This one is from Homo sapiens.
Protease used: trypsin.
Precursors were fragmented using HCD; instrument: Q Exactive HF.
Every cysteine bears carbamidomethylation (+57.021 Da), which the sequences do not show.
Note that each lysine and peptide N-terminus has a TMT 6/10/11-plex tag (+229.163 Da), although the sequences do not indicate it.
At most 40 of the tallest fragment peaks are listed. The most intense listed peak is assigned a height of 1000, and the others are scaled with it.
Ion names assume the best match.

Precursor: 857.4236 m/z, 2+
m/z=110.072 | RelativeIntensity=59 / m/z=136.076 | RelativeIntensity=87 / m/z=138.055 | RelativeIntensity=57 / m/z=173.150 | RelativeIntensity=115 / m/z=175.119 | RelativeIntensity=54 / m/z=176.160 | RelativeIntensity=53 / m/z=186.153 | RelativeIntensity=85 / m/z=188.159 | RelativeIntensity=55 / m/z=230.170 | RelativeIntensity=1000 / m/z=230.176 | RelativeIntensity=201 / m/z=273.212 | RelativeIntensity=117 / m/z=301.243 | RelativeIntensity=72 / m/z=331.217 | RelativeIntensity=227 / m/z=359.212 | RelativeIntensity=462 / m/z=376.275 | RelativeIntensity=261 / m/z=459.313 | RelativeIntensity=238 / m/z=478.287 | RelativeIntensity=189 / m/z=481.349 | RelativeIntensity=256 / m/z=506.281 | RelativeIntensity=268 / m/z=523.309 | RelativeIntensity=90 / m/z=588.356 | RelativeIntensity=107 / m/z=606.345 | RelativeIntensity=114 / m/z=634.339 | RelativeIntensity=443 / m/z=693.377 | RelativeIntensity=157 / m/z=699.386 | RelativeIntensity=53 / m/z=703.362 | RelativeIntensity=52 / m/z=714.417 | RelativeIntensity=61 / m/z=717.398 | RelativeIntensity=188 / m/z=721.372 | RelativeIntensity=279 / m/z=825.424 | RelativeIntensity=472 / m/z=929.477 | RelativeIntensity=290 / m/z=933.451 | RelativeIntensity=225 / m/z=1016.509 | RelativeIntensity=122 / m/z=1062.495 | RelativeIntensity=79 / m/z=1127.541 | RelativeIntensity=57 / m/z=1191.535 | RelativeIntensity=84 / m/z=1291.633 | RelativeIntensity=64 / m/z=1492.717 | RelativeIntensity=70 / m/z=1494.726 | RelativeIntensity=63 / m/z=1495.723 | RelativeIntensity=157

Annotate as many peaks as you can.
376.275 → y1 +K
523.309 → y2 +M[+15.9949]
359.212 → b1 +E
506.281 → b2 +F
634.339 → b3 +Q
721.372 → b4 +S
933.451 → b6 +PD
1062.495 → b7 +E
1191.535 → b8 +E
459.313 → y2-CH4SO
588.356 → y3-CH4SO
717.398 → y4-CH4SO
929.477 → y6-CH4SO
1016.509 → y7-CH4SO
1291.633 → y9-CH4SO
703.362 → b4-H2O
331.217 → a1
478.287 → a2
606.345 → a3
693.377 → a4
825.424 → precursor-CH4SO 2+
230.170 → whole tag

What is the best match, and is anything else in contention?
EFQSPDEEM[+15.9949]K (0.99)